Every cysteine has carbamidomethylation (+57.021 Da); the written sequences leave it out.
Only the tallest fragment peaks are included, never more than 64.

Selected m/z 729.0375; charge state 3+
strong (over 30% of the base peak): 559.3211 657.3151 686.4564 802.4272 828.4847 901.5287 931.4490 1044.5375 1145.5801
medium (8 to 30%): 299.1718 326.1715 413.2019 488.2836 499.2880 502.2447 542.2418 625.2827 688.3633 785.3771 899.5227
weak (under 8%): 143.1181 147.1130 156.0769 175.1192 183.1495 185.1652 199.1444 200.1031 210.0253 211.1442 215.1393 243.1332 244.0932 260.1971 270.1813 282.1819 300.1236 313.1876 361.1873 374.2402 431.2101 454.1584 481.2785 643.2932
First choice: VAQLSPLDSETLENEANNIK (confidence 0.99)
Modifications: none | Chemical formula: C92H153N25O36 | Mass error: -0.2 ppm | Neutral mass: 2184.091 Da | Residues the ladder does not order: V1-Q3, L4-S5, P6-E10, E13-N14
Identified fragments:
mz,ion
931.45,y_8
1044.54,y_9
1145.58,y_10
559.32,y_5
785.38,y_7-NH3
688.36,y_6
299.17,b_3
413.20,int. SPLD
488.28,y_4
499.29,b_5
542.24,int. PLDSE
326.17,int. PLD
643.29,int. PLDSET
481.28,b_5-H2O
431.21,int. SETL
374.24,y_3
313.19,int. AQL
200.10,int. AQ
260.20,y_2
215.14,int. TL
183.15,int. PL-CO
147.11,y_1
211.14,int. PL
244.09,int. EN
243.13,int. LE
143.12,a_2

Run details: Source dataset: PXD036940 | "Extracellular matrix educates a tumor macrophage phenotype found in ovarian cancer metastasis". Species sampled: Homo sapiens. Decellularized tissue sections; ECM enriched, solubilized in 8 M urea, reduced, alkylated, Lys-C and trypsin digested; label-free nanoUPLC-MS/MS (Orbitrap), Mascot search. Experimental condition: clinical group: ovarian cancer metastasis; extract: ECM enrichment, urea solubilization, trypsin digest. The proteins had been digested by trypsin. Data were collected on Q Exactive.